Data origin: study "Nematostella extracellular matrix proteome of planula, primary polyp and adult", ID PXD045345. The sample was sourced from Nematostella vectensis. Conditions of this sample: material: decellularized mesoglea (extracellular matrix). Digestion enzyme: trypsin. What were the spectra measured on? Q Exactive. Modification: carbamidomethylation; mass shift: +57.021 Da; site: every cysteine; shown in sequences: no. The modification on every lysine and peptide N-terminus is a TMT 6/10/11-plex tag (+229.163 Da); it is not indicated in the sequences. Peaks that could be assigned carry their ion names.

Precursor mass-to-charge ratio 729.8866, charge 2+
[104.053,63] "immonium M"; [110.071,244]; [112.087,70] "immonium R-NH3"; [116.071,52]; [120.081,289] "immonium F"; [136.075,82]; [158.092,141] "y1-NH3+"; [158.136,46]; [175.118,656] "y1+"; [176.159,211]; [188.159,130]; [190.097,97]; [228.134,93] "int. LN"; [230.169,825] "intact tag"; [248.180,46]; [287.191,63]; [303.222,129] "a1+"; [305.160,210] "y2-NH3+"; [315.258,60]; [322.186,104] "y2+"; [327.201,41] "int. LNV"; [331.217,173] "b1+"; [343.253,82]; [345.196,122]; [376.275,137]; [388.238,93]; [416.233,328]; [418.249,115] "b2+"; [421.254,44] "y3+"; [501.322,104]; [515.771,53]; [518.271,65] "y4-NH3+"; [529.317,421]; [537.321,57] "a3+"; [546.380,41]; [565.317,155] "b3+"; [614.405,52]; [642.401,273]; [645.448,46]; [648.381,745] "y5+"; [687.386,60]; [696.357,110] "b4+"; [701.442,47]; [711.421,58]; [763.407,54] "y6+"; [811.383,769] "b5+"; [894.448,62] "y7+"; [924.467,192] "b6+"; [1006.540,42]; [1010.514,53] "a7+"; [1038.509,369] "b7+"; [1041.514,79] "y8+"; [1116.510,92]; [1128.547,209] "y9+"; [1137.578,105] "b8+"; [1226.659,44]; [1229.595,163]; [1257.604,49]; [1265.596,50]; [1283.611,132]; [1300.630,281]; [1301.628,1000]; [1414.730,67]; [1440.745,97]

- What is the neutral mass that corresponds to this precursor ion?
  Mass (neutral) 1457.759 Da, computed as (m/z − 1.00728) × 2.

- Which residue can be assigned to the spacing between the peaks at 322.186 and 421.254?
  The spacing of 99.068 matches valine (V), whose residue mass is 99.068.

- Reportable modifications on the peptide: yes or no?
  None to report.

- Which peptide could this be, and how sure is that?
  TSFMDLNVFR
P(correct): 99%

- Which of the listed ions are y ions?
  y1, y2, y3, y5, y6, y7, y8 and y9.